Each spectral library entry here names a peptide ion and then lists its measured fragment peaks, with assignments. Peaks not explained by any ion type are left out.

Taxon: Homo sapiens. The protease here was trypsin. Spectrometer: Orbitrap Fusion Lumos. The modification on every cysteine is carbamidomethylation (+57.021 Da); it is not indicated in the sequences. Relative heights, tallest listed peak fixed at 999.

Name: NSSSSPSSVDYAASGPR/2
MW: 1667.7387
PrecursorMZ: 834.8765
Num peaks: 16
174.087 102 a2
175.118 81 y1
185.093 73 int SP
202.083 329 b2
271.103 102 b3-H2O
358.136 105 b4-H2O
487.264 75 y5
603.794 253 y12++
638.303 77 y13-H2O++
721.365 216 y7
935.463 189 y9
1022.493 203 y10
1109.523 124 y11
1206.584 999 y12
1293.608 161 y13
1380.651 219 y14
P(correct): 0.99

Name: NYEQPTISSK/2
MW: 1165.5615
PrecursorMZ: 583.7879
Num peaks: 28
101.071 56 imm Q
102.055 74 imm E
129.102 374 y1-H2O
130.086 63 y1-NH3
136.076 345 imm Y
147.113 106 y1
199.108 58 int PT
234.144 118 y2
240.098 65 int EQ-H2O
250.119 999 a2
258.109 64 int EQ
261.086 109 b2-NH3
265.119 53 int YE-CO
278.114 314 b2
293.115 52 int YE
321.177 308 y3
390.125 57 b3-NH3
407.155 211 b3
434.264 80 y4
486.252 70 int PTISS
535.312 57 y5
614.344 51 y6-H2O
632.362 886 y6
742.411 110 y7-H2O
743.394 323 y7-NH3
760.419 125 y7
871.456 130 y8-H2O
889.461 496 y8
P(correct): 0.99

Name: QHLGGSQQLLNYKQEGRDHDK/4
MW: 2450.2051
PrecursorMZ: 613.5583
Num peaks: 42
101.071 382 a1
110.072 536 imm H
129.103 372 y1-H2O
147.113 218 y1
223.156 273 int HL-CO
228.135 208 int LN
248.115 267 b2-H2O
249.098 841 b2-NH3
251.150 334 int HL
262.140 177 y2
266.126 209 b2
345.671 183 b7-H2O++
354.676 171 b7++
362.183 193 b3-NH3
399.199 388 y3
409.700 196 b8-H2O++
410.196 208 b8-NH3++
466.238 261 b9-H2O++
556.777 170 y9++
562.273 161 b6-H2O
580.286 230 b6
609.306 340 p-NH3++++
609.554 277 p-NH3++++ isotope
638.309 275 y10++
686.326 241 y11-H2O++
686.820 315 y11-NH3++
690.333 207 b7-H2O
691.323 246 b7-NH3
695.330 821 y11++
708.344 295 b7
742.869 232 y12-H2O++
743.363 348 y12-NH3++
751.873 999 y12++
799.405 212 y13-H2O++
808.414 581 y13++
818.393 210 b8-H2O
819.379 390 b8-NH3
836.403 185 b8
856.395 185 y7
863.933 288 y14-NH3++
872.446 243 y14++
984.455 220 y8
P(correct): 0.99